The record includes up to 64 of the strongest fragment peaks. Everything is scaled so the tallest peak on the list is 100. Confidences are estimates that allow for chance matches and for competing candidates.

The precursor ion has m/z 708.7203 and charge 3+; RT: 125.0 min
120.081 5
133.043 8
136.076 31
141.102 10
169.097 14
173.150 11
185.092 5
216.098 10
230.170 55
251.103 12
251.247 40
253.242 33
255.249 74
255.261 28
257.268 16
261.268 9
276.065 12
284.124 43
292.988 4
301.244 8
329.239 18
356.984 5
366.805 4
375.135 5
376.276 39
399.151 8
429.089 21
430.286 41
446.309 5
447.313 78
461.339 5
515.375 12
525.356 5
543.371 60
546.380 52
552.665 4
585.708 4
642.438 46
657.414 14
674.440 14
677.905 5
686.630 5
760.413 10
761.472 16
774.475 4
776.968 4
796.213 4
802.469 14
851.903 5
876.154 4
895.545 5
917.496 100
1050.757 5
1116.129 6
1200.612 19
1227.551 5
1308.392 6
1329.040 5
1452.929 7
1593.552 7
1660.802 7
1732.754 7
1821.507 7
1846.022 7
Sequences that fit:
1. (tmt)-VTIVC(cam)DPADYSQVAK(tmt) - confident, 99%
PTMs: a TMT 6/10/11-plex tag on the N-terminus, carbamidomethylation on C5 and a TMT 6/10/11-plex tag on K15
Elemental formula: C88[13C]8H156N20[15N]2O29S
Calculated mass: 2123.1338 Da
Mass error: +2.5 ppm
Share of listed intensity explained: 67%
Cleavages seen: 12 of 14
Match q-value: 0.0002
Measured neutral mass: 2123.139 Da
Order taken from the database: P7-D9
Matched peaks: {"133.043": "C(cam) immonium", "136.076": "Y immonium", "141.102": "int(PA-CO)", "169.097": "int(PA)", "216.098": "int(SQ)", "230.170": "tag ion", "251.103": "int(YS)", "276.065": "int(C(cam)D)", "284.124": "int(DPA)", "301.244": "a1", "329.239": "b1", "375.135": "int(VC(cam)D)", "376.276": "y1", "399.151": "int(DPAD)", "430.286": "b2", "447.313": "y2", "515.375": "a3", "525.356": "b3-H2O", "543.371": "b3", "546.380": "y3", "642.438": "b4", "657.414": "y4-NH3", "674.440": "y4", "761.472": "y5", "774.475": "a5", "802.469": "b5", "917.496": "b6", "1200.612": "b9", "1660.802": "b13-NH3"}

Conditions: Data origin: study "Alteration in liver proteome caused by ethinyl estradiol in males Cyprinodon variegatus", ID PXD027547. The sample is from Cyprinodon variegatus. Experimental condition: run type: fraction series; material: liver; sex: male; TMT mix: 5 ethinyl estradiol 100 ng/L pools and 5 solvent control (DMSO) pools; time: 7 days exposure. The peptides come from proteins digested with trypsin. Spectra were acquired on LTQ Orbitrap Elite.